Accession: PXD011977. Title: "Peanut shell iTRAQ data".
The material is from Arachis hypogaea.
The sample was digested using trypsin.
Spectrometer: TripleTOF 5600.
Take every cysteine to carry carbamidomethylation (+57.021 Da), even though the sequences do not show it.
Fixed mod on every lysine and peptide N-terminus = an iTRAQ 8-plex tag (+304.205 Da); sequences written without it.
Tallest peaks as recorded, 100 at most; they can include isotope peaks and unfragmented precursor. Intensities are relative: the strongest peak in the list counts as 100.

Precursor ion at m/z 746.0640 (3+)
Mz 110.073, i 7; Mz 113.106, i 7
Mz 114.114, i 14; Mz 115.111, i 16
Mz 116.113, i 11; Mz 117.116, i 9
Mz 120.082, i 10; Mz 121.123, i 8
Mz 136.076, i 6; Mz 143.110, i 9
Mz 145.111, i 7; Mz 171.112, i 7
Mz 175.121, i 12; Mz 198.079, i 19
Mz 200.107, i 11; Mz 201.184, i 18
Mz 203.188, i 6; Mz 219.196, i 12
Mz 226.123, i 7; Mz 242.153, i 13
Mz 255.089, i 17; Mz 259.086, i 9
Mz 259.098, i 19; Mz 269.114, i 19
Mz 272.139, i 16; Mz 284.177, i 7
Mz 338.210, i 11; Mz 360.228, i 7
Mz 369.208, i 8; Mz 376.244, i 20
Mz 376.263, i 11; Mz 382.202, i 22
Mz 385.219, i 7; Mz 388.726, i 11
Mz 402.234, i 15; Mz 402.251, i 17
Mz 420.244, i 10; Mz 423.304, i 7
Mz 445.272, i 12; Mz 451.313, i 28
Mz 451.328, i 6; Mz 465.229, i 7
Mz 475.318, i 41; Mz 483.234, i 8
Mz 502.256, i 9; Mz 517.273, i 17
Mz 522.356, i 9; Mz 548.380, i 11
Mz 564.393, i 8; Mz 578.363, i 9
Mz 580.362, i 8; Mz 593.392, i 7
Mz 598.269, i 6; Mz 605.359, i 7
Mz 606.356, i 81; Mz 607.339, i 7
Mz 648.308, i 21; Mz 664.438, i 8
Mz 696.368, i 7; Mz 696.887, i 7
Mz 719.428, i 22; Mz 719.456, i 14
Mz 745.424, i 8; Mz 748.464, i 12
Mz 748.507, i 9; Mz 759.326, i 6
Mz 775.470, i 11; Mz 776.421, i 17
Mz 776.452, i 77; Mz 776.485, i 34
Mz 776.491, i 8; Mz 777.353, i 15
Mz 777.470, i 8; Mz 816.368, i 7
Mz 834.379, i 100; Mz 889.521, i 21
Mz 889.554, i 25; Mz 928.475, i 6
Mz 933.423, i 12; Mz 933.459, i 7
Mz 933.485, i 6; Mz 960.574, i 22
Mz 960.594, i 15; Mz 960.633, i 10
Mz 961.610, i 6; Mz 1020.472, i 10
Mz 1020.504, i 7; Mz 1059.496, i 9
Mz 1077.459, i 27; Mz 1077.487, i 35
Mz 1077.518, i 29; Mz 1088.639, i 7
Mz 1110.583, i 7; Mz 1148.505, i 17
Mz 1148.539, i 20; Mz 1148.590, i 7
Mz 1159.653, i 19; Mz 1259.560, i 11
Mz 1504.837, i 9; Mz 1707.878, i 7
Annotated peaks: 175.121 y_1+, 402.251 y_3+, 517.273 y_4+, 648.308 y_5+, 777.353 y_6+, 834.379 y_7+, 933.459 y_8+, 1020.472 y_9+, 1077.487 y_10+, 1148.539 y_11+, 376.244 b_1+, 475.318 b_2+, 606.356 b_3+, 719.456 b_4+, 776.452 b_5+, 889.554 b_6+, 960.594 b_7+, 1088.639 b_8+, 272.139 y_2-NH3+, 385.219 y_3-NH3+, 816.368 y_7-H2O+, 1059.496 y_10-H2O+, 1259.560 y_12-NH3+, 578.363 a_3+, 748.464 a_5+, 171.112 int. IG, 113.106 reporter, 114.114 reporter, 115.111 reporter, 116.113 reporter, 117.116 reporter
Proposed peptide: AVMIGLAQAGSVGEMDINR
Reliability: 99%
PTMs: only the fixed ones
Theoretical neutral mass: 2235.1658 Da
Matched intensity: 46%
Bonds covered: 17 of 18
Measured neutral mass: 2235.170 Da
Residues whose order the peaks leave open: I17-N18